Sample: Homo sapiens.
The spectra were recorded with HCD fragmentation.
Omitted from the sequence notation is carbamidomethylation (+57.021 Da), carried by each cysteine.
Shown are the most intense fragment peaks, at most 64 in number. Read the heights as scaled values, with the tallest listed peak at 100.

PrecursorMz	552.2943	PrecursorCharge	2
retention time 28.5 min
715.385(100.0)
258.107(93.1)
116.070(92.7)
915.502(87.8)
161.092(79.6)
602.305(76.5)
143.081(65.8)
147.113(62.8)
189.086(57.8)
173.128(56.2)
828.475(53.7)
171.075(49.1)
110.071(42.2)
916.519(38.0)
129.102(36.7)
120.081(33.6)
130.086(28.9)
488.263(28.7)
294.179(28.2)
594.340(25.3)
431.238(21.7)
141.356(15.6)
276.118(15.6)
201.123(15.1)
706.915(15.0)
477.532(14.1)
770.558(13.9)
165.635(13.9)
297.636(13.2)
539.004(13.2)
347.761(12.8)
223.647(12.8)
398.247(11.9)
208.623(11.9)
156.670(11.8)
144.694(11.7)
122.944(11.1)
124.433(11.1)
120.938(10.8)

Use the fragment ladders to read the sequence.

Taking the precursor at m/z 552.2943 with its charge of 2+, we get a neutral mass of 1102.574 Da.

Starting from water plus a proton (19.018), the y series reads from the C-terminus:
y1 147.113: +128.095 = K
y2 294.179: +147.066 = F
y3 431.238: +137.059 = H
y4 488.263: +57.025 = G
y5 602.305: +114.042 = N
y6 715.385: +113.080 = L/I
y7 828.475: +113.090 = L/I
y8 915.502: +87.027 = S
MH+ - last y ion: 188.08 = a gap that could be G + M, or S + T

b series, read from the N-terminus, beginning at a proton (1.007):
b2 189.086: +188.079 = a gap that could be G + M, or S + T
b3 276.118: +87.032 = S

Result: <188.079>SLLNGHFK, incomplete where a mass is shown. Mass does not tell L from I, so L stands for either.

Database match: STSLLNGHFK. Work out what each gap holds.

ST weighs 188.080, for the gap of 188.079.
Total: 1102.577 Da calculated, 1102.574 Da from the precursor.

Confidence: high
Labelled peaks:
- 110.07: imm. H
- 120.08: imm. F
- 129.10: y1-H2O
- 130.09: y1-NH3
- 147.11: y1
- 161.09: a2
- 171.08: b2-H2O
- 173.13: internal-SL-CO
- 189.09: b2
- 201.12: internal-SL
- 258.11: b3-H2O
- 276.12: b3
- 294.18: y2
- 431.24: y3
- 488.26: y4
- 602.31: y5
- 715.39: y6
- 828.48: y7
- 915.50: y8